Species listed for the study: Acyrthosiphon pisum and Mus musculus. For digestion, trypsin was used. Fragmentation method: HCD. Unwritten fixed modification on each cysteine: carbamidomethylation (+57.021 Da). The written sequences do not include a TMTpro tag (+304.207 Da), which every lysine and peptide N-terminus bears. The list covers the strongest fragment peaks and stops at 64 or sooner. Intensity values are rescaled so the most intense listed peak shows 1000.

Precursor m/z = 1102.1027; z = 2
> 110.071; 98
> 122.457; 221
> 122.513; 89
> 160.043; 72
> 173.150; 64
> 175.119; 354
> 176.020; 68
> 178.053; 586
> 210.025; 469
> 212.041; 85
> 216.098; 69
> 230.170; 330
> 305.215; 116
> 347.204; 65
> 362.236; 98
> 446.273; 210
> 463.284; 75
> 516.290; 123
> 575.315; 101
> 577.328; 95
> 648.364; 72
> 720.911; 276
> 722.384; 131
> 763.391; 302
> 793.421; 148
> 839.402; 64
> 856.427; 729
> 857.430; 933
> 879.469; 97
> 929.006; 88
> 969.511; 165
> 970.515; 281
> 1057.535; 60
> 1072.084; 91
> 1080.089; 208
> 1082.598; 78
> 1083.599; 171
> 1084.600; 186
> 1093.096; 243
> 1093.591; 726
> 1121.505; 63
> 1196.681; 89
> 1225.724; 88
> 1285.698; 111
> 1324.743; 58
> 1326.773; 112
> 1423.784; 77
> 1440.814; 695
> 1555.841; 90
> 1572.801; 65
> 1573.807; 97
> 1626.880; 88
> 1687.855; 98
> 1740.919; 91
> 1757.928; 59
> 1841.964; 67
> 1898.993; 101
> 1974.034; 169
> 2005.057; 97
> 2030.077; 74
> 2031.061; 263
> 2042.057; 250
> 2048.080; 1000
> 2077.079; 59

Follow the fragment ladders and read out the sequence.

Precursor record: m/z 1102.1027 | charge 2+ | neutral mass 2202.191 Da.

Start at 19.018 (water plus a proton) and follow the y series from the C-terminus:
y1 175.119: +156.101 = R
y3 347.204: +172.085 = a gap that could be A + T
y4 446.273: +99.069 = V
y5 575.315: +129.042 = E
y6 722.384: +147.069 = F
y7 793.421: +71.037 = A
y8 1225.724: +432.303 = K(+304.21)
y9 1326.773: +101.049 = T
y10 1440.814: +114.041 = N
y11 1555.841: +115.027 = D
y12 1626.880: +71.039 = A
y13 1740.919: +114.039 = N
y14 1841.964: +101.045 = T
Between the last y ion and the whole peptide (MH+): 361.23 = G with the terminal +304.21

From the N-terminus, the b series, with one proton (1.007) as its origin:
b1 362.236: +361.229 = G with the terminal +304.21
b2 463.284: +101.048 = T
b3 577.328: +114.044 = N
b4 648.364: +71.036 = A
b5 763.391: +115.027 = D
b? 1757.928: +994.537 = a gap of unknown composition

Together the steps give GTNADNTKAFEV[172.085 Da]R, with each open stretch written as its mass.

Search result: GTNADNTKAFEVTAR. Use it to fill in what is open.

172.085 Da is TA, whose residues add up to 172.085.
Its calculated mass is 2202.189 Da, and the precursor gives 2202.191.

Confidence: 0.99
Interpreted peaks:
175.119,y1
347.204,y3
446.273,y4
575.315,y5
722.384,y6
793.421,y7
1225.724,y8
1326.773,y9
1440.814,y10
720.911,y10^2+
1555.841,y11
1626.880,y12
1740.919,y13
1841.964,y14
362.236,b1
463.284,b2
577.328,b3
648.364,b4
763.391,b5
1757.928,b11
879.469,b11^2+
929.006,b12^2+
1423.784,y10-NH3
970.515,b13-H2O^2+
1093.096,prec-H2O^2+
1093.591,prec-NH3^2+
305.215,tag ion